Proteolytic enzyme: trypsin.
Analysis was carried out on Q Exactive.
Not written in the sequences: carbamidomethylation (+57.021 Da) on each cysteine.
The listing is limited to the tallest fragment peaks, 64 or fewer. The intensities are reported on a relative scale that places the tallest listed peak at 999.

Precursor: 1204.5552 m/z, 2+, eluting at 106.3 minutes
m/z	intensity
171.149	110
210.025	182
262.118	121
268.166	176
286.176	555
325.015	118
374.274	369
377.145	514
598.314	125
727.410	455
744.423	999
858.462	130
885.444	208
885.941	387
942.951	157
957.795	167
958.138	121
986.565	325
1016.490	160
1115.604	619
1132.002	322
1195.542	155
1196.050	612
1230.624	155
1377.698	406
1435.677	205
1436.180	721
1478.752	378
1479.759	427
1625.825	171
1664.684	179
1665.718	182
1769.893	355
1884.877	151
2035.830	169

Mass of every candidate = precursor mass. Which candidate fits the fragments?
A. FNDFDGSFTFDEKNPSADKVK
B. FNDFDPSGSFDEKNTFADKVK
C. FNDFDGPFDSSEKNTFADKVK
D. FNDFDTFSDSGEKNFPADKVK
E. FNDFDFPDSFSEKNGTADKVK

A; FNDFDGSFTFDEKNPSADKVK. Matching the b and y ions to the spectrum gives 17 for A, 8 for B, 8 for C, 8 for D and 8 for E.

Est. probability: 99%
Matched peaks: 374.27 = y3 | 744.42 = y7 | 858.46 = y8 | 986.57 = y9 | 1115.60 = y10 | 1230.62 = y11 | 1377.70 = y12 | 1478.75 = y13 | 1625.83 = y14 | 1769.89 = y16 | 885.44 = y16++ | 1884.88 = y17 | 942.95 = y17++ | 1016.49 = y18++ | 262.12 = b2 | 377.15 = b3 | 1664.68 = b14 | 727.41 = y7-NH3 | 1195.54 = prec-H2O++ | 1196.05 = prec-NH3++ | 598.31 = internal PSADKV | 885.94 = y16++ isotope | 1479.76 = y13 isotope